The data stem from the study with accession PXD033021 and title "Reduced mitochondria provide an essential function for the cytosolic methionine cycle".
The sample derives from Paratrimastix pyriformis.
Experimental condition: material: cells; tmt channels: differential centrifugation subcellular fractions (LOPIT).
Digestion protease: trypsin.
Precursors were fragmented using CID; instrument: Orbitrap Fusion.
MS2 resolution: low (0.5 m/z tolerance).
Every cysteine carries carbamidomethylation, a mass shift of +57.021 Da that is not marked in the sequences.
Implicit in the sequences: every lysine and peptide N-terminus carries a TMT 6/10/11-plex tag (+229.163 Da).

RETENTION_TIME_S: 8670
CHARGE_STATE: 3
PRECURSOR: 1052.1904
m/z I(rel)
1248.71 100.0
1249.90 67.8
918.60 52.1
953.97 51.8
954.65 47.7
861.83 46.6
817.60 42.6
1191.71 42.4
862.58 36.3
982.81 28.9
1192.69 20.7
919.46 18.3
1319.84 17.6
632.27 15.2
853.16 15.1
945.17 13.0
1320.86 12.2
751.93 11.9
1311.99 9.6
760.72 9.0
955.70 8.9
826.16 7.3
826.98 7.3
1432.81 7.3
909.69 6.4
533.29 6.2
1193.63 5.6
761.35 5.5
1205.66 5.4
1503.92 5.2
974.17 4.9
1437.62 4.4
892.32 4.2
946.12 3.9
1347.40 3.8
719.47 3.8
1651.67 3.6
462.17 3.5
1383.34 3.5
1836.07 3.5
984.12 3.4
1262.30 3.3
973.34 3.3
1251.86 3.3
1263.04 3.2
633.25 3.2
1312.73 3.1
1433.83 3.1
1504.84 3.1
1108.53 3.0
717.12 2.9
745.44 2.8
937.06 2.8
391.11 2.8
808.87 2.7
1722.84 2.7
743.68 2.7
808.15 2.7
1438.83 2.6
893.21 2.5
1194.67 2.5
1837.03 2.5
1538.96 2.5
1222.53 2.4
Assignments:
m/z 391.11: y3
m/z 462.17: y4
m/z 533.29: y5
m/z 632.27: y6 or b3
m/z 717.12: y14(2+)
m/z 745.44: y7
m/z 808.87: y16(2+)
m/z 853.16: b14-H2O(2+)
m/z 861.83: b14(2+)
m/z 892.32: b5
m/z 893.21: b5 13C
m/z 909.69: b15-H2O(2+)
m/z 918.60: b15(2+)
m/z 945.17: b16-H2O(2+)
m/z 953.97: b16(2+)
m/z 982.81: b17(2+)
m/z 1108.53: b7
m/z 1191.71: y11
m/z 1192.69: y11 13C
m/z 1222.53: b8
m/z 1248.71: y12
m/z 1249.90: y12 13C
m/z 1311.99: b23(2+)
m/z 1319.84: y13
m/z 1320.86: y13 13C
m/z 1347.40: b24(2+)
m/z 1432.81: y14
m/z 1433.83: y14 13C
m/z 1437.62: b11
m/z 1503.92: y15
m/z 1504.84: y15 13C
m/z 1538.96: b12
m/z 1651.67: b13
m/z 1722.84: b14
m/z 1836.07: b15
m/z 1837.03: b15 13C
Rank 1: EWSPYTDNGGTTLAIAGPDYAIVAADTR, 99%
Chemical formula: C137[13C]4H213N34[15N]O47; Intensity explained: 69%; Cleavages seen: 14 of 27; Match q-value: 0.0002; Source protein: Proteasome subunit beta (PAPYR_9917, A0ABQ8U765); Position in protein: 15-42; Order not shown by the fragments: E1-Y5, T6-D7, G9-T11, P18-A21, I22-V23, D26-R28